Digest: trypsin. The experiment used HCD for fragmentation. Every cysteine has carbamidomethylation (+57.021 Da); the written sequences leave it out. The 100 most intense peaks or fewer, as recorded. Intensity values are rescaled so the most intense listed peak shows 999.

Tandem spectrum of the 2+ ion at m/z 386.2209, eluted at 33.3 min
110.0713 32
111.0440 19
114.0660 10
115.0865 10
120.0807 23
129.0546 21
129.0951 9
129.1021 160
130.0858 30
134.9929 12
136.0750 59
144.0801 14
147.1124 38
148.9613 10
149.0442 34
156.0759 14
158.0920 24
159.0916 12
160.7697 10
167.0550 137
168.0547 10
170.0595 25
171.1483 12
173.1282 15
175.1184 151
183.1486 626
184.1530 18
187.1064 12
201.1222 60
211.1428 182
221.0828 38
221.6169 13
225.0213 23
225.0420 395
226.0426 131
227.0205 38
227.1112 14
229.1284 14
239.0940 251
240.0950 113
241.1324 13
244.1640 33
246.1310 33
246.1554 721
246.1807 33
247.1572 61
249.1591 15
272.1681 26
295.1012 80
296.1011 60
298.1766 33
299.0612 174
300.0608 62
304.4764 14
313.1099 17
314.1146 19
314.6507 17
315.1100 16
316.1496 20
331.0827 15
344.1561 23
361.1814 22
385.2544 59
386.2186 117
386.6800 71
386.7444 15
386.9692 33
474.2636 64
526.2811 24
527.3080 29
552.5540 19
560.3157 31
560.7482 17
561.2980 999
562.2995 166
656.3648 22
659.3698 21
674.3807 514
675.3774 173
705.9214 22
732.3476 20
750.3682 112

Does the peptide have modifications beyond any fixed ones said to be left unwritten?
Yes, specifically deamidation on N5.

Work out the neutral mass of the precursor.
It comes to 770.427 Da, via (m/z − 1.00728) × 2.

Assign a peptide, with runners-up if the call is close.
1) PLSLN(+0.98)AR - 95%

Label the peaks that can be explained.
ion	m/z
y1+	175.1184
y2+	246.1554
y3+	361.1814
y4+	474.2636
y5+	561.2980
y6+	674.3807
b2+	211.1428
b3+	298.1766
b5+	526.2811
y1-NH3+	158.0920
y2-NH3+	229.1284
y3-NH3+	344.1561
y6-H2O+	656.3648
a2+	183.1486
parent++	386.2186
internal LS-CO	173.1282
internal LS	201.1222
internal SLN(+0.98)	316.1496
a2+ isotope	184.1530
y2+ isotope	247.1572
y5+ isotope	562.2995